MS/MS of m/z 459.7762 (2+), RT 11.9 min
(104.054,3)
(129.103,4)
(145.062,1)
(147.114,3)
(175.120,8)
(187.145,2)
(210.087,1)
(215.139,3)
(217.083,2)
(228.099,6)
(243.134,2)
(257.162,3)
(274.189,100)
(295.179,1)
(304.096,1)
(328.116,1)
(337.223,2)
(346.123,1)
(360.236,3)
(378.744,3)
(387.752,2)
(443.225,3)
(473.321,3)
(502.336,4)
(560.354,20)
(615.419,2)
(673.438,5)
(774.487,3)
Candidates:
#1 GSTISLGKR (confidence 99%)
Modifications: none | Chemical formula: C38H71N13O13 | Calculated monoisotopic mass: 917.5294 Da | Mass error: +9.2 ppm | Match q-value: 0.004 | From protein: MBL fold metallo-hydrolase (C3Y92_04040, A0A4P6HJ40) | Observed mass: 917.538 Da | Peptide ends: one end was not made by the enzyme | Order not fixed by the main ion series: G1-S2, G7-K8
Explained peaks:
b2	145.062
y1	175.120
b3-H2O	228.099
y6++	337.223
y3	360.236
y7-H2O++	378.744
y7++	387.752
y4	473.321
y5	560.354
y6	673.438
y7	774.487

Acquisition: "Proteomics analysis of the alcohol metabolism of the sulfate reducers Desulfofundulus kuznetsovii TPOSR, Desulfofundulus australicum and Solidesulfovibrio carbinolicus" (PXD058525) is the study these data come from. Experimental condition: material: cells; genotype: wild type; treatment: electron donor: methanol; dose: 20 mM; medium: sulfate basal medium with cobalt and vitamin B12; time: mid-exponential phase. Protease used: trypsin. Peptides were fragmented with HCD and the spectra were recorded on Orbitrap Exploris 480.